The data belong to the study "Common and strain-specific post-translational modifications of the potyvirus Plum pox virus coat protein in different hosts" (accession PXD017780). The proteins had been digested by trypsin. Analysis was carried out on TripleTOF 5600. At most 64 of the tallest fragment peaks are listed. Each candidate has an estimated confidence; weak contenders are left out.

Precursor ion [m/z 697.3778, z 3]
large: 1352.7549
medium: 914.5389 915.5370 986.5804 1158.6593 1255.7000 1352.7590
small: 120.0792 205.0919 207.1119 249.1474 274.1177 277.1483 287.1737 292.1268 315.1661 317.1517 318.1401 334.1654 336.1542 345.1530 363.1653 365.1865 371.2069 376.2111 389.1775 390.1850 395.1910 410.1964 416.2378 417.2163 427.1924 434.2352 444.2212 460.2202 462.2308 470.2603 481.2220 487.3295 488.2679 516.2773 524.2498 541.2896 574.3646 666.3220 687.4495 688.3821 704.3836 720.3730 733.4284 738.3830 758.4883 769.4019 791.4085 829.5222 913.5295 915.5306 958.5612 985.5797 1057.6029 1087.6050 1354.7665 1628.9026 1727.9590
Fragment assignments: 487.3295 y4, 574.3646 y5, 687.4495 y6, 758.4883 y7, 829.5222 y8, 958.5612 y9, 1087.6050 y10, 1158.6593 y11, 1255.7000 y12, 1352.7549 y13, 733.4284 y14²⁺, 1628.9026 y15, 1727.9590 y16, 292.1268 b3, 363.1653 b4, 462.2308 b5, 738.3830 b7, 274.1177 b3-H2O, 345.1530 b4-H2O, 444.2212 b5-H2O, 720.3730 b7-H2O, 434.2352 a5, 315.1661 internal GSAV, 395.1910 internal PPAE, 120.0792 imm(F)
Possible sequences:
#1 FGSAVYLPPAEEAAISALKR [99%]
Elemental formula: C96H152N24O28 | Precursor mass error: -4.4 ppm | Explained intensity: 58% | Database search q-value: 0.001